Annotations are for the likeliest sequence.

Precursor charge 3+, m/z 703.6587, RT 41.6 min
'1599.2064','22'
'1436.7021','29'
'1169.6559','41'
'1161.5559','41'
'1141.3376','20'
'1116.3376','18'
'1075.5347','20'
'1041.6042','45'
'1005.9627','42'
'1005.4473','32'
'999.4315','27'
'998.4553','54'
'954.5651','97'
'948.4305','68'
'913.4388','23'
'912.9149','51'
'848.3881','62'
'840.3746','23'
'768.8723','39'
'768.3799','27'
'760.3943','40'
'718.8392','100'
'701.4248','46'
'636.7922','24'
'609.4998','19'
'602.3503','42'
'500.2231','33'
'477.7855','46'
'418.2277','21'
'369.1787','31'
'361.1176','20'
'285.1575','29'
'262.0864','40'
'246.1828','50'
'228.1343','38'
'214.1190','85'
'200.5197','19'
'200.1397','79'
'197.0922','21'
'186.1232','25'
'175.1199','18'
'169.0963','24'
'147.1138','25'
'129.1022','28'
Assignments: 147.11: y(1) +K, 246.18: y(2) +V, 760.39: y(6), 1161.56: y(10), 1436.70: y(12) +FQ, 718.84: y(12)^2+, 768.38: y(13)^2+ +V, 848.39: y(14)^2+ +C[Carbamidomethyl], 912.91: y(15)^2+ +E, 1005.45: y(17)^2+ +NA, 214.12: b(2) +VN, 285.16: b(3) +A, 948.43: b(8), 129.10: y(1)-18, 636.79: y(11)-17^2+, 197.09: b(2)-17, 186.12: a(2), 361.12: int(AEC[Carbamidomethyl])
Match: VNAEC[Carbamidomethyl]VFQNTADQRDDVK [very high]
PTMs: carbamidomethylation on C5
Elemental formula: C86H137N27O33S
Theoretical neutral mass: 2107.9593 Da
Mass error: -2.4 ppm
Matched intensity: 45%
Bonds covered: 10 of 17
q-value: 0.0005
Source protein: DNA, SC005 (AO090005000502, Q2USA8)
Protein's organism: Aspergillus oryzae

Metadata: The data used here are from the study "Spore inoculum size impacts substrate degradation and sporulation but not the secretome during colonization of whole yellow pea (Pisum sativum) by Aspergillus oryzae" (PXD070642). Species in the dataset: Lathyrus oleraceus and Aspergillus oryzae RIB40. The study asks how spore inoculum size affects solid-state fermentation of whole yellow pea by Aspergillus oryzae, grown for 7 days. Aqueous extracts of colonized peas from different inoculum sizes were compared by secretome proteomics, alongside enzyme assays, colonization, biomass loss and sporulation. The sample: material: aqueous extract of colonized pea; time: 7 days; medium: whole yellow pea (solid-state fermentation). Peptides were produced with trypsin as the protease. The experiment used Orbitrap Exploris 480 as its mass spectrometer.